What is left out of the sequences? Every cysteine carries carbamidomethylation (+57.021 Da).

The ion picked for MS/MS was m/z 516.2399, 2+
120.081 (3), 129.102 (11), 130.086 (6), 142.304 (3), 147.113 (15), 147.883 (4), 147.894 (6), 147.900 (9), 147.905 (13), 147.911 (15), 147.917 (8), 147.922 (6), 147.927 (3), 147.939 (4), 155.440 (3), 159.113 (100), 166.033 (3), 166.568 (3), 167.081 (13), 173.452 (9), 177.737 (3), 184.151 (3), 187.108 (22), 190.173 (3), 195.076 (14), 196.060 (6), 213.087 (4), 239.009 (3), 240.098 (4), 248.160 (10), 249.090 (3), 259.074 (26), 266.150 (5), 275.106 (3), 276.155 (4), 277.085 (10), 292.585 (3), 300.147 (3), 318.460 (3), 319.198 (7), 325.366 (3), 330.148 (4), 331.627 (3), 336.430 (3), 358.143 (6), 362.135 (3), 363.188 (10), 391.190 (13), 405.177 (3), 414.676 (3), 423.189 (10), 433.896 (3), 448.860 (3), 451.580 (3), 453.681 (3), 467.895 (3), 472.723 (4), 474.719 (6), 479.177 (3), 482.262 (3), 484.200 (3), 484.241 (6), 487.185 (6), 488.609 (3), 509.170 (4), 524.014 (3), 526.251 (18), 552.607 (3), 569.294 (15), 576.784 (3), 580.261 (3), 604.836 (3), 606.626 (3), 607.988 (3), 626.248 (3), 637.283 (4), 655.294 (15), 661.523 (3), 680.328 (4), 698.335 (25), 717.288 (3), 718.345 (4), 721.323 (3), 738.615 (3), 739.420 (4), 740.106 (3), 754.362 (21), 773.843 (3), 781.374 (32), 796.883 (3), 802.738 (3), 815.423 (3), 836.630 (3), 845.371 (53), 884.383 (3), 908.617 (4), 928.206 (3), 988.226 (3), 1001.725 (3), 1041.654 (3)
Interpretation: SVM(+15.99)ESYATK, probability 99%
Elemental formula: C43H70N10O17S
Precursor mass error: +1.1 ppm
Explained intensity: 45%
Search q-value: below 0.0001
From protein: TPR repeat containing periplasmic protein (SMUL_0694, A0AA86DXE3)
Protein's organism: Sulfurospirillum multivorans
Order taken from the database: none
Annotated peaks: [(129.102, "y1-18"), (130.086, "y1-17"), (147.113, "y1"), (159.113, "a2"), (187.108, "b2"), (248.160, "y2"), (319.198, "y3"), (391.190, "y7-64^2"), (414.676, "y7-17^2"), (423.189, "y7^2"), (472.723, "y8^2"), (482.262, "y4"), (484.241, "prec-64^2"), (569.294, "y5"), (680.328, "y6-18"), (698.335, "y6"), (781.374, "y7-64"), (845.371, "y7")]

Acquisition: Species in the dataset: Sulfurospirillum multivorans and Sulfurospirillum cavolei NBRC 109482. Conditions of this sample: material: cells; extract: crude extract, short SDS gel cleanup. The proteins were cleaved with trypsin. The spectra come from Orbitrap Fusion, and fragmentation was by HCD.